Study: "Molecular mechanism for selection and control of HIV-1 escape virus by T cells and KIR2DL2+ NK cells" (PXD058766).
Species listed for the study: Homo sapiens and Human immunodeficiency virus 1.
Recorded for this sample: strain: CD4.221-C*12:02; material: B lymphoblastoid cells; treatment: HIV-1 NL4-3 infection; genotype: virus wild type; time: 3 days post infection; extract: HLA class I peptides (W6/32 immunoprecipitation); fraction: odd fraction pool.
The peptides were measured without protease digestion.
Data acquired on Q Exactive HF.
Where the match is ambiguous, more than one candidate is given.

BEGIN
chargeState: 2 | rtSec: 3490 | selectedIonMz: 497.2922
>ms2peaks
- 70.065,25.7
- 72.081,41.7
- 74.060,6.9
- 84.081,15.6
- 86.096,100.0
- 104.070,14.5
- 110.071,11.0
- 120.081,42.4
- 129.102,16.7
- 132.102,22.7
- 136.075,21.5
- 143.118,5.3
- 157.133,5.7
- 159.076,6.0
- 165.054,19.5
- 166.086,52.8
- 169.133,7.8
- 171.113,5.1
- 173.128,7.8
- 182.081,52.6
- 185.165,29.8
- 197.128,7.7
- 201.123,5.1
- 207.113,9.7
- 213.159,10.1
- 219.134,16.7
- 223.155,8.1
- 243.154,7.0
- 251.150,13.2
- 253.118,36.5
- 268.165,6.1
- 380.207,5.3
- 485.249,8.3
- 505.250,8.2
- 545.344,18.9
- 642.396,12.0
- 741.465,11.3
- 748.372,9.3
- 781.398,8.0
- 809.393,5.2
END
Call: KAVFVPVAY
Certainty: firm, 99%
Formula: C50H76N10O11 | Precursor error: +0.3 ppm | Protein match: C-X-C chemokine receptor type 5 (CXCR5, P32302) | Location: 50-58 | Taxon: Homo sapiens | Measured neutral mass: 992.570 Da | Order taken from the database: K1-V5
Matched peaks:
182.081 → y1 +Y
253.118 → y2 +A
545.344 → b5
642.396 → b6 +P
741.465 → b7 +V
268.165 → int PVA
70.065 → imm(P)
72.081 → imm(V)
84.081 → imm(K-17)
120.081 → imm(F)
136.075 → imm(Y)